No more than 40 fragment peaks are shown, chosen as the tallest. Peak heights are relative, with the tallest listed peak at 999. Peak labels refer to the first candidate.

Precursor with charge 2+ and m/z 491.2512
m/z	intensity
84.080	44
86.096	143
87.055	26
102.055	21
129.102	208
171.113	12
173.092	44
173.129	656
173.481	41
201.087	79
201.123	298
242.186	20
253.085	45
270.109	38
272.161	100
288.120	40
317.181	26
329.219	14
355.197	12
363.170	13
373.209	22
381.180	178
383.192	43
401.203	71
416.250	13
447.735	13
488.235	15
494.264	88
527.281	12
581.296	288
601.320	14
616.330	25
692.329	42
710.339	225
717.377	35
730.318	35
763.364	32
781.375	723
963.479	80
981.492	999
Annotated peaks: imm K-NH3 = 84.080; imm L/I = 86.096; imm E = 102.055; internal AE-CO = 173.092; a2 = 173.129; internal AE = 201.087; b2 = 201.123; internal IK = 242.186; y2 = 253.085; internal AES-H2O = 270.109; b3 = 272.161; internal AES = 288.120; y3-CH4SO = 317.181; internal SIK = 329.219; y3-H2O = 363.170; a4 = 373.209; y3 = 381.180; b4-H2O = 383.192; b4 = 401.203; internal SIKS = 416.250; y8++ = 447.735; b5 = 488.235; y4 = 494.264; y5 = 581.296; b6 = 601.320; y6-H2O = 692.329; y6 = 710.339; y7-CH4SO = 717.377; y7-H2O = 763.364; y7 = 781.375; precursor = 981.492
Candidate peptides:
- SLAESIKSM(ox) (99%)
Mods: oxidation on M9
Molecular formula: C40H72N10O16S
Calculated mass: 980.4848 Da
Backbone bonds with an ion: 7 of 8
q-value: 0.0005
Source protein: N-alpha-acetyltransferase 25, NatB auxiliary subunit (NAA25, Q14CX7)
Protein positions: 630-638
Protein's organism: Homo sapiens
Observed mass: 980.488 Da
Order not shown by the fragments: S8-M9

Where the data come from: The sample originates from Homo sapiens. Sample details: run type: fraction series; strain: SK-N-MC expressing HLA-A*02:01; material: cells; health: Ewing sarcoma; treatment: untreated; extract: HLA class I peptides (bb7.2 immunoprecipitation); fraction: 9. Undigested sample; no protease applied. Instrument = Orbitrap Fusion.